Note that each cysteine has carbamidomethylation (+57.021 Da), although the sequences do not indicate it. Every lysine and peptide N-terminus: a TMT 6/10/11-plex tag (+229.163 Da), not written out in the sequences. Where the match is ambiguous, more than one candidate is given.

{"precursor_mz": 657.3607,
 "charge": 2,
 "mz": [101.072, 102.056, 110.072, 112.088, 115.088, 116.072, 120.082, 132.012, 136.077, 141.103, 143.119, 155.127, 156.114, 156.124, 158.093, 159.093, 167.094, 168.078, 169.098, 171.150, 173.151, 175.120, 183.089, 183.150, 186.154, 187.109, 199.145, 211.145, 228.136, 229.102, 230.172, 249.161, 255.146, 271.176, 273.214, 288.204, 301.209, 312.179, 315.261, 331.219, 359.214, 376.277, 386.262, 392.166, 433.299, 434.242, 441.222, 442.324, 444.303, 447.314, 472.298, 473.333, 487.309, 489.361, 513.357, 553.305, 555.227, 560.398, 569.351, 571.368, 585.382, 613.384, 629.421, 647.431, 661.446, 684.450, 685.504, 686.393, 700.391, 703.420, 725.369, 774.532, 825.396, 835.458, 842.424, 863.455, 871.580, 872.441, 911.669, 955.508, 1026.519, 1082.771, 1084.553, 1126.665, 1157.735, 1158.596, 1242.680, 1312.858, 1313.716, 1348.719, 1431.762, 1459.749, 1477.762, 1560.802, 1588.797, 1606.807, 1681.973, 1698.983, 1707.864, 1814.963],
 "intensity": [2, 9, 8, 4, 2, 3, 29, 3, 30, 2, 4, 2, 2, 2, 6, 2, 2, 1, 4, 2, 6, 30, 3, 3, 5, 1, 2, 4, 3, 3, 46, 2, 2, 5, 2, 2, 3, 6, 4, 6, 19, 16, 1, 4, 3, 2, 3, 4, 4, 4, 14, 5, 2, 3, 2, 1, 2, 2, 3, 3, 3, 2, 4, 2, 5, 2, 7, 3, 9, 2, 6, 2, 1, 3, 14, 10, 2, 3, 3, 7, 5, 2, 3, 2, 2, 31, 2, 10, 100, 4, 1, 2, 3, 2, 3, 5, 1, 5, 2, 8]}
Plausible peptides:
1. EIPMYYLR (0.99)
Chemical formula: C59[13C]4H97N12[15N]O15S
Error: +1.2 ppm
Cleavages seen: 7 of 7
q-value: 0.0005
From protein: Leucine--tRNA ligase (leuS, Q0K707)
Location: 663-670
Order not shown by the fragments: none
Fragment matches: 102.06: imm. E, 112.09: imm. R-NH3, 136.08: imm. Y, 158.09: y1-NH3, 175.12: y1, 230.17: whole tag, 271.18: y2-NH3, 288.20: y2, 331.22: a1, 359.21: b1, 392.17: PMY internal, 434.24: y3-NH3, 444.30: a2, 472.30: b2, 555.23: PMYY internal, 569.35: b3, 700.39: b4, 825.40: y6-NH3, 835.46: a5, 842.42: y6, 863.46: b5, 955.51: y7, 1026.52: b6, 1313.72: prec

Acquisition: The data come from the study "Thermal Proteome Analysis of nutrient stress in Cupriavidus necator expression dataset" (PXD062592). In terms of species, the sample is from Cupriavidus necator H16. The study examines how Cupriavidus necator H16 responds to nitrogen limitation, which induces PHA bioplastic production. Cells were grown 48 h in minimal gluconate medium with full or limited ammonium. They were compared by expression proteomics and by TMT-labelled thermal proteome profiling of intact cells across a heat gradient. Digested with trypsin. Source instrument: Q Exactive. Charge deconvolution was applied to those fragments whose charge was readable.